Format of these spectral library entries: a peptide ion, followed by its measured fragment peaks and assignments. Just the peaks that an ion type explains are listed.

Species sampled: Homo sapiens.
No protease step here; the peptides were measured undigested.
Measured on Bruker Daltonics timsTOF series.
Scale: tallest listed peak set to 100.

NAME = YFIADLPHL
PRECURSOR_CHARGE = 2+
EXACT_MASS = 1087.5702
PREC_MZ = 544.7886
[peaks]
235.118 | 6 <internal PH>
269.158 | 16 <y2>
311.137 | 12 <b2>
348.198 | 10 <y3-H2O>
366.209 | 76 <y3>
397.201 | 4 <internal ADLP>
424.224 | 2 <b3>
447.219 | 3 <internal FIAD>
479.292 | 24 <y4>
594.321 | 20 <y5>
647.344 | 23 <y6-H2O>
665.357 | 90 <y6>
760.430 | 5 <y7-H2O>
778.441 | 100 <y7>
925.508 | 11 <y8>
END
Certainty: 0.99

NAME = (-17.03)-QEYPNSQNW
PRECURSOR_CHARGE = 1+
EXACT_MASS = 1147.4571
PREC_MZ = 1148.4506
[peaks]
427.188 | 27 <internal PNSQ>
534.228 | 26 <y4>
615.230 | 18 <b5>
684.247 | 45 <b6-H2O>
728.303 | 36 <y6-NH3>
745.320 | 100 <y6>
813.305 | 20 <b7-NH3>
908.388 | 33 <y7>
926.340 | 28 <b8-H2O>
944.356 | 25 <b8>
1130.440 | 55 <parent-H2O>
END
Certainty: 0.98

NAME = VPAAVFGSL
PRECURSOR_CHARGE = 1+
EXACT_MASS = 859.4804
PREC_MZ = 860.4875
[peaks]
240.130 | 21 <internal PAA>
311.203 | 19 <a4>
339.199 | 95 <b4>
410.269 | 53 <a5>
423.220 | 14 <y4>
438.265 | 100 <b5>
486.265 | 43 <internal PAAVF>
522.287 | 13 <y5>
543.288 | 23 <internal PAAVFG>
557.336 | 64 <a6>
585.334 | 61 <b6>
642.360 | 40 <b7>
729.384 | 31 <b8>
761.409 | 54 <y8>
842.469 | 23 <parent-H2O>
END
Certainty: 0.99

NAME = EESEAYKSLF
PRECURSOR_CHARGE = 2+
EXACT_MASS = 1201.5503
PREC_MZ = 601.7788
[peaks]
288.118 | 12 <internal SEA>
328.108 | 20 <b3-H2O>
417.160 | 10 <internal ESEA>
451.176 | 10 <internal SEAY>
464.225 | 15 <y8-NH3²⁺>
494.292 | 25 <y4>
528.193 | 12 <b5-H2O>
657.352 | 66 <y5>
691.248 | 10 <b6-H2O>
710.381 | 11 <y6-H2O>
728.396 | 100 <y6>
839.423 | 17 <y7-H2O>
857.427 | 10 <y7>
906.368 | 29 <b8-H2O>
924.394 | 21 <b8>
926.468 | 10 <y8-H2O>
944.463 | 60 <y8>
1019.458 | 12 <b9-H2O>
1202.557 | 20 <parent>
END
Certainty: 0.99